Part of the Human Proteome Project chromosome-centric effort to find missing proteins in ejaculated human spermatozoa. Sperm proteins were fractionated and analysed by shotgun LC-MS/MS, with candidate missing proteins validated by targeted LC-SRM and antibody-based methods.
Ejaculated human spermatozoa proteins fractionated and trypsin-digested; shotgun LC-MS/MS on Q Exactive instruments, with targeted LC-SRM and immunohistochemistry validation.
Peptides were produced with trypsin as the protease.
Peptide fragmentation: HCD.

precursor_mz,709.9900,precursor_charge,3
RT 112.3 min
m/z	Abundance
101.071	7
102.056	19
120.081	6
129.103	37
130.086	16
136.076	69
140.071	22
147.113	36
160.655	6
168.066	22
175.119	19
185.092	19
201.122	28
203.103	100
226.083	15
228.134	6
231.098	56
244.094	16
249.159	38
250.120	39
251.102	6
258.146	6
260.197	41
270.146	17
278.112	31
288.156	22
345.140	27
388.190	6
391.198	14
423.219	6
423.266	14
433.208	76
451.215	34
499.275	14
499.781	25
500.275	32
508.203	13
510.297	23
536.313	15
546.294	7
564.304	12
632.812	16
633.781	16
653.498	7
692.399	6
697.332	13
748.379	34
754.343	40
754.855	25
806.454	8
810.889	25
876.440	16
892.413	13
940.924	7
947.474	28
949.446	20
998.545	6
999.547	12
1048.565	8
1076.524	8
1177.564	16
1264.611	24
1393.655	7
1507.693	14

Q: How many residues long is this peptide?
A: Residues: 18.

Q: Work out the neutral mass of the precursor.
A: The neutral mass is 2126.948 Da, from (m/z − 1.00728) × 3.

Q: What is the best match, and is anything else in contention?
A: TENYINESTEAQSEQKEK (prob. 0.90)

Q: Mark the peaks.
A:
- y1, 147.113
- y6, 748.379
- y7, 876.440
- y8, 947.474
- y9, 1076.524
- y10, 1177.564
- y11, 1264.611
- y11++, 632.812
- y12, 1393.655
- y12++, 697.332
- y13, 1507.693
- y13++, 754.343
- y14++, 810.889
- y15++, 892.413
- y16++, 949.446
- b2, 231.098
- b3, 345.140
- b4, 508.203
- y1-H2O, 129.103
- y1-NH3, 130.086
- y2-H2O, 258.146
- y16-NH3++, 940.924
- a2, 203.103
- internal-EN-H2O, 226.083
- internal-IN, 228.134
- internal-EN, 244.094
- internal-NY-CO, 250.120
- internal-NY, 278.112
- internal-NYI, 391.198
- immonium Q, 101.071
- immonium E, 102.056
- immonium Y, 136.076

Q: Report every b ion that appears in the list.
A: b2, b3 and b4.

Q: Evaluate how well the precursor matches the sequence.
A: The computed m/z is 709.9941; the error is therefore -5.7 ppm.